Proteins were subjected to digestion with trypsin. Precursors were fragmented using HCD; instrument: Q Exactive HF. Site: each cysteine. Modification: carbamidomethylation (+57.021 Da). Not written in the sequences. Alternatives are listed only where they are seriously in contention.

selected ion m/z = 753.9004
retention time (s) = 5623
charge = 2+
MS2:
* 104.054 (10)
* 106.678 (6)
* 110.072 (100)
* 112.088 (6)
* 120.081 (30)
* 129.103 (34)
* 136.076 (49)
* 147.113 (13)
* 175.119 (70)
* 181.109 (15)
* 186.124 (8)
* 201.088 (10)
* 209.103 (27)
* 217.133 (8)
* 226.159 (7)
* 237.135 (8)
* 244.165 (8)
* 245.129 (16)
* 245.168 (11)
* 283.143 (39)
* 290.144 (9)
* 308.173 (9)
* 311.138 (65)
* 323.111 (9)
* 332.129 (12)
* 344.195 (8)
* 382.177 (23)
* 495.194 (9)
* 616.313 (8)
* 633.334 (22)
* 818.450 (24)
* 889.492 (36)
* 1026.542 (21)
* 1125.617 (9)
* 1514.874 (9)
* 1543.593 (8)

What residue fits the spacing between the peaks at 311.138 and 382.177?
Measured gap 71.039 versus residue mass 71.037: a match to alanine (A).

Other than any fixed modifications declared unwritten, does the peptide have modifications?
None to report.

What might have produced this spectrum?
FYAVHAGKPFVDR (0.99)

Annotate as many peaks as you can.
110.072 = Imm-H, 175.119 = y1, 311.138 = b2, 136.076 = Imm-Y, 283.143 = a2, 889.492 = y8, 120.081 = Imm-F, 209.103 = internal HA, 818.450 = y7, 382.177 = b3, 633.334 = y5, 1026.542 = y9, 245.129 = internal PF, 181.109 = internal HA-CO, 1125.617 = y10, 308.173 = internal AVH, 290.144 = y2, 217.133 = internal PF-CO, 616.313 = y5-NH3, 237.135 = internal VH, 186.124 = internal GK, 344.195 = internal PFV, 112.088 = Imm-R-NH3

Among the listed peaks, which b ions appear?
b2 and b3.